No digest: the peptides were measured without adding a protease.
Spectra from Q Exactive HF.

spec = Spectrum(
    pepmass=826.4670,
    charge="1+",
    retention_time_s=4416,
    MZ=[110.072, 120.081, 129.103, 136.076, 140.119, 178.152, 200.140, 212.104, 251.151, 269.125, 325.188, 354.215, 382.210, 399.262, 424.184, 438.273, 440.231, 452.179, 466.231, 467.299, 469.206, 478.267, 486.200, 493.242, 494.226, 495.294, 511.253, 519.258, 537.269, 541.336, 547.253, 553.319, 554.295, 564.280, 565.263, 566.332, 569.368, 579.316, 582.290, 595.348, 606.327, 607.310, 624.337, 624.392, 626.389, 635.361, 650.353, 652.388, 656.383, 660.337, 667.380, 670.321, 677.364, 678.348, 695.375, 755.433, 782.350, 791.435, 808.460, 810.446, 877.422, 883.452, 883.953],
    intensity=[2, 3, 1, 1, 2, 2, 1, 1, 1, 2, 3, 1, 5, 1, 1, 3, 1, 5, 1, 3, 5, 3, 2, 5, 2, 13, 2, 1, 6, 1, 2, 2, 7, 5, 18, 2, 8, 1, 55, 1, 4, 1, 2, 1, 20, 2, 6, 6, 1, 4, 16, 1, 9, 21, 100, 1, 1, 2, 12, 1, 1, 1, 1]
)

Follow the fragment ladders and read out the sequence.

Neutral mass 825.460 Da (precursor m/z 826.4670, 1+).

y ions, from the C-terminus, starting at water plus a proton (19.018):
y ion 569.368: +550.350 = a gap, left open
y ion 626.389: +57.021 = G
y ion 755.433: +129.044 = E
MH+ exceeds the last y ion by 71.03, corresponding to A

Beginning at a proton (1.007), read the b ions from the N-terminus:
b ion 469.206: +468.199 = a gap, left open
b ion 582.290: +113.084 = L/I
b ion 695.375: +113.085 = L/I
From the final b ion to the whole peptide (MH+ minus water): 113.08 = L/I

b 469.206 plus y 569.368 differs from the neutral mass plus two protons by 211.10 = a gap, perhaps N + P

Combined: AEG<gap 211.10>LLL. These steps give only the mass of each gap. L = Leu or Ile.

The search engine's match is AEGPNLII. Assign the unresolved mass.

211.10 Da is PN, whose residues add up to 211.096.
Whole peptide: calculated 825.460 Da, measured 825.460.

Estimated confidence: 0.99
Fragment assignments: 569.37 is y5, 626.39 is y6, 755.43 is y7, 469.21 is b5, 582.29 is b6, 695.38 is b7, 452.18 is b5-NH3, 564.28 is b6-H2O, 565.26 is b6-NH3, 677.36 is b7-H2O, 678.35 is b7-NH3, 554.30 is a6, 667.38 is a7, 808.46 is precursor-H2O, 212.10 is int. PN, 269.13 is int. GPN, 325.19 is int. PNL, 382.21 is int. GPNL, 438.27 is int. PNLI